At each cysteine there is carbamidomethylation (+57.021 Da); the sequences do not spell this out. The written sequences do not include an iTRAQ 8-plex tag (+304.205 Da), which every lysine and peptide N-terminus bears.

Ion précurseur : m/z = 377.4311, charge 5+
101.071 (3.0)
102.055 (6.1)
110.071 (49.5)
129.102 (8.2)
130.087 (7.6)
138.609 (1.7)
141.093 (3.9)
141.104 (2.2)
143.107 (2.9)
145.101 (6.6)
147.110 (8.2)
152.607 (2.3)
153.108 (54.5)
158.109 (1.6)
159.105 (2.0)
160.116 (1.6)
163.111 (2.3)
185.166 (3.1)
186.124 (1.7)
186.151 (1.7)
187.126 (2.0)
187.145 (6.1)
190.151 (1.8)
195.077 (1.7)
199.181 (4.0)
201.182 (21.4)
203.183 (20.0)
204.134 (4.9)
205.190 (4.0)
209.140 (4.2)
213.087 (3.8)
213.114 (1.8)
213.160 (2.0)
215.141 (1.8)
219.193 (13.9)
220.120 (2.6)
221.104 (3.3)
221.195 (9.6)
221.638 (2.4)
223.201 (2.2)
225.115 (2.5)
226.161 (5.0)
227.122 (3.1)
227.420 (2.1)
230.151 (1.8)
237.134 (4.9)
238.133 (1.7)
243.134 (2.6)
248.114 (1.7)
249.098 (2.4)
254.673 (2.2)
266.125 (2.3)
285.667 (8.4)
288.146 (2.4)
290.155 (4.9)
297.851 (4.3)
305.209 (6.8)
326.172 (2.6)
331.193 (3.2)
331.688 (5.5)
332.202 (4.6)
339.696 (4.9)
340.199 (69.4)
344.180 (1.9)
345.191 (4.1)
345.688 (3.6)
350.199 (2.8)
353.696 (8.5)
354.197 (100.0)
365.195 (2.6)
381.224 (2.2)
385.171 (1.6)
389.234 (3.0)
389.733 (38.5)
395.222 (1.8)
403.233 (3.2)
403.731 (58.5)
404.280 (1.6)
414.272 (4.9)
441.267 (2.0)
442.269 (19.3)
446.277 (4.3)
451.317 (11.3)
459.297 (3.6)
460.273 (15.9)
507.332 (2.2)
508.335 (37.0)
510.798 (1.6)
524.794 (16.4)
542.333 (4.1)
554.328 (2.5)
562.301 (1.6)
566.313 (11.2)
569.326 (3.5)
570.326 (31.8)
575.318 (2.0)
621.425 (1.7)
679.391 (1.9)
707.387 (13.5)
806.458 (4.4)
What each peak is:
451.317,y1+ +K
226.161,y1++
508.335,y2+ +G
254.673,y2++
621.425,y3+ +I
442.269,b1+ +H
221.638,b1++
570.326,b2+ +Q
285.667,b2++
707.387,b3+ +H
354.197,b3++
806.458,b4+ +V
403.731,b4++
460.273,b5++ +I
524.794,b6++ +E
350.199,b6+++
575.318,b7++ +T
345.191,b3-H2O++
345.688,b3-NH3++
395.222,b4-NH3++
566.313,b7-H2O++
414.272,a1+
542.333,a2+
679.391,a3+
185.166,VI-CO internal
209.140,HV-CO internal
213.160,VI internal
237.134,HV internal
243.134,IE internal
266.125,QH internal
326.172,IET-H2O internal
344.180,IET internal
365.195,QHV internal
101.071,immonium Q
102.055,immonium E
110.071,immonium H
Proposed peptide: HQHVIETLIGK, almost certain, 99%
Modified residues: only the fixed ones
Formula: C71[13C]14H143N23[15N]2O22
Calculated monoisotopic mass: 1882.1250 Da
Backbone bonds with an ion: 10 of 10
Precursor neutral mass: 1882.119 Da

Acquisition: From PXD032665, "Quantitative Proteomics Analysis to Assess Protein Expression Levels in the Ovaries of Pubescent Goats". The sample is from Capra hircus. Sample conditions: strain: Anhui white goat; material: ovary; itraq mix: prepubertal and pubertal ovaries. The enzyme used for digestion was trypsin. Instrument: Q Exactive HF.